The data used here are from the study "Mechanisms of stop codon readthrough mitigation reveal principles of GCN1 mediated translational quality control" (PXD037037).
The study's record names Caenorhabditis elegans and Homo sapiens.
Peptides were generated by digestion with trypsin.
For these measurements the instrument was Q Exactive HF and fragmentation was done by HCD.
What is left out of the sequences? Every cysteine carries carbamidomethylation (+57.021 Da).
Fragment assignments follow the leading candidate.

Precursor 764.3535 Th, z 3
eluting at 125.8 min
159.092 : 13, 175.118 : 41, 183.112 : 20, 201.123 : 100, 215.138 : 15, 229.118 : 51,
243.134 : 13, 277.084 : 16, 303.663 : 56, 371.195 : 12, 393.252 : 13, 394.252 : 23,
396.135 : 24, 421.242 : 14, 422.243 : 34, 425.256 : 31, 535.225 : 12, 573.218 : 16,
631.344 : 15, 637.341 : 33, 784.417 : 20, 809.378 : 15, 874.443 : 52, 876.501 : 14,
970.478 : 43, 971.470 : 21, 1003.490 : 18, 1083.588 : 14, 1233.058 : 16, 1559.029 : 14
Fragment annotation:
175.118: y1
201.123: a2
215.138: internal LE-CO
229.118: b2
243.134: internal LE
425.256: y3
637.341: y5
784.417: y6
970.478: y8
Peptide matches:
1. DLLEQM[+15.9949]MAEMIGEFPDLHR (prob. 30%)
2. DLLEQMMAEM[+15.9949]IGEFPDLHR (prob. 30%)
3. DLLEQMM[+15.9949]AEMIGEFPDLHR (prob. 25%)
Protein match: TraB domain-containing protein (TRABD, Q9H4I3)
Location: 235-253
Taxon: Homo sapiens
Neutral mass: 2290.039 Da